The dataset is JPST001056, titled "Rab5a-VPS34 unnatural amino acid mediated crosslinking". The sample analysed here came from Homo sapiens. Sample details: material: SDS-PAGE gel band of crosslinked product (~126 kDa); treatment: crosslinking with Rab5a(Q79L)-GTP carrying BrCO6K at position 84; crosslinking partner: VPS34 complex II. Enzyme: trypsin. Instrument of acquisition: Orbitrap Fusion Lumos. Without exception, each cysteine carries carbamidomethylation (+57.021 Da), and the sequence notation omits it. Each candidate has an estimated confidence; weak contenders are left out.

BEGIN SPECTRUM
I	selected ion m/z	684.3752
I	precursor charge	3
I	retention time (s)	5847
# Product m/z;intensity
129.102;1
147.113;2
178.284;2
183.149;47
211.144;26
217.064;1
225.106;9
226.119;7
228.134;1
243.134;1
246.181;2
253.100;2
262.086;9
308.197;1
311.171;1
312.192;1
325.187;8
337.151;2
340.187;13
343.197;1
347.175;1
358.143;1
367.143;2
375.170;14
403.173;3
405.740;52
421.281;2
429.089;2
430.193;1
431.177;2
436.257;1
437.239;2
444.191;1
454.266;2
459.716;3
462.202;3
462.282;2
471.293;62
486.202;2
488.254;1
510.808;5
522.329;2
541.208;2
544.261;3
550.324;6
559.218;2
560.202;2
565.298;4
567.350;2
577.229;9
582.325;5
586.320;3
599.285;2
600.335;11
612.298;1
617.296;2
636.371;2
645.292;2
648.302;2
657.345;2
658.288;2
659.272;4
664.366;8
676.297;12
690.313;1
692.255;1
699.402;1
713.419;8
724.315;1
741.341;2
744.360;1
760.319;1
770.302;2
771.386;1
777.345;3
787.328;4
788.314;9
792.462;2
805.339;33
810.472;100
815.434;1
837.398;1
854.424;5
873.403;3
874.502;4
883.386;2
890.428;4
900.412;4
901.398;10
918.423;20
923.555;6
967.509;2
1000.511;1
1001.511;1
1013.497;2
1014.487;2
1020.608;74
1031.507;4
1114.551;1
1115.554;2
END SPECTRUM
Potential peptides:
1. M[+15.9949]NLSDVELIPLPLEPQVK (99%)
Modifications: oxidation on M1
Calculated monoisotopic mass: 2050.1020 Da
Error: +0.8 ppm
Intensity explained: 89%
Bonds covered: 15 of 17
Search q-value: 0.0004
Protein match: Phosphatidylinositol 3-kinase catalytic subunit type 3 (PIK3C3, Q8NEB9)
Organism: Homo sapiens
Observed mass: 2050.104 Da
Order not shown by the fragments: M1-N2, P15-Q16
Ion assignments: 129.102 [y1-H2O], 147.113 [y1], 183.149 [IP-CO internal], 211.144 [IP internal], 226.119 [PQ internal], 228.134 [NL internal], 243.134 [EL internal], 246.181 [y2], 262.086 [b2], 308.197 [PLP internal], 311.171 [b3-CH4SO], 325.187 [PQV internal], 340.187 [PLE internal], 347.175 [a3], 358.143 [b3-NH3], 375.170 [b3], 405.740 [y7(2+)], 421.281 [IPLP internal], 430.193 [NLSD internal], 431.177 [SDVE internal], 437.239 [PLEP internal], 444.191 [b4-H2O], 454.266 [y4-NH3], 462.202 [b4], 462.282 [y8(2+)], 471.293 [y4], 510.808 [y9(2+)], 550.324 [PLPLE internal], 559.218 [b5-H2O], 560.202 [b5-NH3], 565.298 [PLEPQ internal], 567.350 [y10(2+)], 577.229 [b5], 582.325 [y5-H2O], 600.335 [y5], 612.298 [b6-CH4SO], 648.302 [a6], 658.288 [b6-H2O], 659.272 [b6-NH3], 664.366 [PLEPQV internal], 676.297 [b6], 713.419 [y6], 741.341 [b7-CH4SO], 777.345 [a7], 787.328 [b7-H2O], 788.314 [b7-NH3], 792.462 [y7-H2O], 805.339 [b7], 810.472 [y7], 854.424 [b8-CH4SO], 890.428 [a8], 900.412 [b8-H2O], 901.398 [b8-NH3], 918.423 [b8], 923.555 [y8], 967.509 [b9-CH4SO], 1013.497 [b9-H2O], 1014.487 [b9-NH3], 1020.608 [y9], 1031.507 [b9]